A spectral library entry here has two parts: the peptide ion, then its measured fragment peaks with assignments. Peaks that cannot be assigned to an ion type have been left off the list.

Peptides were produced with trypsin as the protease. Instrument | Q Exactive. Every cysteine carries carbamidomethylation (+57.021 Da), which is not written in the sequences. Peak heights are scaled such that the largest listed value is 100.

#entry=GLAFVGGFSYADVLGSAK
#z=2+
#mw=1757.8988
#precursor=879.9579
|m/z|I(rel)|ion|
|---:|---:|---:|
|157.096|3|internal VG|
|171.111|36|b2|
|185.128|3|internal LA|
|191.116|17|internal AF-CO|
|201.121|7|y2-NH3|
|218.149|6|y2|
|219.112|23|internal AF|
|242.148|97|b3|
|287.173|8|y3-H2O|
|304.163|6|internal FVG|
|344.193|15|y4-H2O|
|361.220|22|a4|
|362.202|28|y4|
|375.199|15|internal AFVG|
|389.215|32|b4|
|475.284|38|y5|
|574.353|15|y6|
|689.376|17|y7|
|760.412|17|y8|
|923.483|19|y9|
|1010.506|32|y10|
|1157.571|7|y11|
|1214.586|26|y12|
|1271.613|100|y13|
|1370.697|31|y14|
END
Estimated probability: 0.99